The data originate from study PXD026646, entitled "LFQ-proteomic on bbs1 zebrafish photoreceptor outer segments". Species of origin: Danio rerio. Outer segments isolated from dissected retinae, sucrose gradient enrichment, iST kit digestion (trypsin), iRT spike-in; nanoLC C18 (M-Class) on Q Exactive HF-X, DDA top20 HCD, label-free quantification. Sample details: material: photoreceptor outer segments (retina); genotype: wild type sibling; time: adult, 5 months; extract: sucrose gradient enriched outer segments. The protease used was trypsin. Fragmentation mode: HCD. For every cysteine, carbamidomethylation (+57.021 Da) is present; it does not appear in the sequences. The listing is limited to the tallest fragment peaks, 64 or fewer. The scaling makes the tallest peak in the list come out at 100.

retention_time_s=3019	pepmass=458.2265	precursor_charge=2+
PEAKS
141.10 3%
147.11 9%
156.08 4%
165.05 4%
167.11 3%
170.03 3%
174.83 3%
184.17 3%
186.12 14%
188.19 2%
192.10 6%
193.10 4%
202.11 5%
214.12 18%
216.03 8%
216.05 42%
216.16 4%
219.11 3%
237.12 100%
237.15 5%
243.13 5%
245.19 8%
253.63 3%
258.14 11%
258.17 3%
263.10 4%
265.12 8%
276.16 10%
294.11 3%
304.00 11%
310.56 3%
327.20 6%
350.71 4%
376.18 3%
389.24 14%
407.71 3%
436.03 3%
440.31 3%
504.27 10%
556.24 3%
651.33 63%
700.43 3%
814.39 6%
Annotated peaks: 147.11 (y1); 237.12 (a2); 243.13 (int(IE)); 258.14 (y2-H2O); 263.10 (int(FD)); 265.12 (b2); 276.16 (y2); 376.18 (int(FDI)); 389.24 (y3); 504.27 (y4); 651.33 (y5); 814.39 (y6)
Peptide call: TYFDIEK (very strong, 99%)
Chemical formula: C43H62N8O14 | Theoretical neutral mass: 914.4385 Da | Precursor error: -0.1 ppm | Share of listed intensity explained: 56% | Protein: ATP synthase peripheral stalk subunit F6, mitochondrial (si:ch211-140m22.7, A0A8M3B5K9) | Organism: Danio rerio